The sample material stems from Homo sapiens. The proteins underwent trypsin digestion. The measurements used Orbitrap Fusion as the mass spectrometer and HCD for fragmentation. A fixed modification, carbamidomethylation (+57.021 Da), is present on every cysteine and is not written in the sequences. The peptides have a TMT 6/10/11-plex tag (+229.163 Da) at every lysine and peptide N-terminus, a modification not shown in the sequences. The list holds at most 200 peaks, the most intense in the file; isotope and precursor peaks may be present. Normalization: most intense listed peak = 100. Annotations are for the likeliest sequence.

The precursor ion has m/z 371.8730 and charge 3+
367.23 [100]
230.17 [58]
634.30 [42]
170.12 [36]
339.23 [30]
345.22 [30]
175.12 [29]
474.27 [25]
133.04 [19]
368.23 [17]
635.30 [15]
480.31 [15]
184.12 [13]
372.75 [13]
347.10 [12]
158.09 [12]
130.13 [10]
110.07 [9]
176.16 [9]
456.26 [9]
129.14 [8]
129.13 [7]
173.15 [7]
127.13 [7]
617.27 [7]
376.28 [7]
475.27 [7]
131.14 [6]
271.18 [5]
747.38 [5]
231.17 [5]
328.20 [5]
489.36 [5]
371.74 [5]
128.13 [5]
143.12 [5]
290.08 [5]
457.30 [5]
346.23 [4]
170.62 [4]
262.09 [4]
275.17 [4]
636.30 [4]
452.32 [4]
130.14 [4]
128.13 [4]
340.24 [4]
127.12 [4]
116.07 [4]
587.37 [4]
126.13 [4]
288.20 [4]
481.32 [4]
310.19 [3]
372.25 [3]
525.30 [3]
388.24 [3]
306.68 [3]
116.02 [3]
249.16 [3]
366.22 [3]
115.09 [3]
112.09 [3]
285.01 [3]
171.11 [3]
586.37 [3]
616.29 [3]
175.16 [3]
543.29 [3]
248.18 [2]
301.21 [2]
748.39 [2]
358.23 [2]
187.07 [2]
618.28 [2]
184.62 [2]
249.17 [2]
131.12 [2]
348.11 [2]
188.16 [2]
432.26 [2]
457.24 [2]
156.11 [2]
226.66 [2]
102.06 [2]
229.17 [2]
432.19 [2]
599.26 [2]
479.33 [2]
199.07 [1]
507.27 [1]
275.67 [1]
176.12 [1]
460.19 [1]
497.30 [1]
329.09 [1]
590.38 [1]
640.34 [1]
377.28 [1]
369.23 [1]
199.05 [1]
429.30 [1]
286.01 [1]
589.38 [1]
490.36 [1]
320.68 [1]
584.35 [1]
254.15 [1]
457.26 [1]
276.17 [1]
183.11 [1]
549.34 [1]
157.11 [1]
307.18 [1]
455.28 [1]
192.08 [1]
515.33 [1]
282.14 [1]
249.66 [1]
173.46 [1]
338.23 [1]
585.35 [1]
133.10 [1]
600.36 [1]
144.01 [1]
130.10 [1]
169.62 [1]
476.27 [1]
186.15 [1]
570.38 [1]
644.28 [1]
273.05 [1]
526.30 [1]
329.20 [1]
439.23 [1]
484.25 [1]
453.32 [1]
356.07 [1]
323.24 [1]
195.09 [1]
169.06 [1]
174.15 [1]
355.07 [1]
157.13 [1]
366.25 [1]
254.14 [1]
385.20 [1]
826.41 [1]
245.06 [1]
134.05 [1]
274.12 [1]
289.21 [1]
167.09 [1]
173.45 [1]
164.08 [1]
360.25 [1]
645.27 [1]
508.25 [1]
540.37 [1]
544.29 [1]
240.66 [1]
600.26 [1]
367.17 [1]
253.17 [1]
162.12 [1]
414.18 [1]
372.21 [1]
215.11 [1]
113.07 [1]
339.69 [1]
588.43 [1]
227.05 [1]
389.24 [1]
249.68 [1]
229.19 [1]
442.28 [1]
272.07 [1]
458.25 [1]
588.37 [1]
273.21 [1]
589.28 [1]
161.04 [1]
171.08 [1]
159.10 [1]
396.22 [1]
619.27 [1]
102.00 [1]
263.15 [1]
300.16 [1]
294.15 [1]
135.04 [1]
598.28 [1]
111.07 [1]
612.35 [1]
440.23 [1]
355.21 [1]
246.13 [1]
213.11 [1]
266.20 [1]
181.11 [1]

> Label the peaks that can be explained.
{"102.06": "imm. E", "110.07": "imm. H", "111.07": "imm. H+i", "112.09": "imm. R-NH3", "126.13": "tag reporter", "127.12": "tag reporter", "127.13": "tag reporter", "128.13": "tag reporter", "128.13": "tag reporter", "129.13": "tag reporter", "129.14": "tag reporter", "130.13": "tag reporter", "130.14": "tag reporter", "131.14": "tag reporter", "133.04": "imm. C(cam)", "134.05": "imm. C(cam)+i", "143.12": "GL-CO internal", "157.11": "y1-H2O", "158.09": "y1-NH3", "159.10": "y1-NH3+i", "169.06": "EG-H2O internal", "171.11": "GL internal", "175.12": "y1", "176.12": "y1+i", "184.12": "b1²⁺", "184.62": "b1²⁺+i", "187.07": "EG internal", "230.17": "intact tag", "231.17": "intact tag+i", "240.66": "b2²⁺", "246.13": "IC-CO internal", "262.09": "CE-CO internal", "271.18": "y2-NH3", "272.07": "CE-H2O internal", "274.12": "IC internal", "282.14": "EGL-H2O internal", "288.20": "y2", "289.21": "y2+i", "290.08": "CE internal", "300.16": "EGL internal", "320.68": "b3²⁺", "328.20": "y3-NH3", "329.09": "CEG-H2O internal", "329.20": "y3-NH3+i", "339.23": "a1", "340.24": "a1+i", "345.22": "y3", "346.23": "y3+i", "347.10": "CEG internal", "348.11": "CEG internal+i", "367.23": "b1", "368.23": "b1+i", "369.23": "b1+2i", "385.20": "b4²⁺", "452.32": "a2", "453.32": "a2+i", "456.26": "y4-H2O", "457.24": "y4-NH3", "457.26": "y4-H2O+i", "458.25": "y4-NH3+i", "460.19": "ICEG internal", "474.27": "y4", "475.27": "y4+i", "476.27": "y4+2i", "480.31": "b2", "481.32": "b2+i", "612.35": "a3", "616.29": "y5-H2O", "617.27": "y5-NH3", "618.28": "y5-NH3+i", "619.27": "y5-NH3+2i", "634.30": "y5", "635.30": "y5+i", "636.30": "y5+2i", "640.34": "b3", "747.38": "y6", "748.39": "y6+i", "826.41": "b5"}

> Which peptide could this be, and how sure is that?
HICEGLR
Match confidence: 99%
Other contenders: nothing close

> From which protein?
Carboxypeptidase Z (CPZ, Q66K79), residues 120 to 126.

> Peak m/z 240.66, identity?
Ion b2²⁺ is the peak at m/z 240.66: the first 2 residues (HI), charge 2+.

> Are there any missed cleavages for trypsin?
No, none.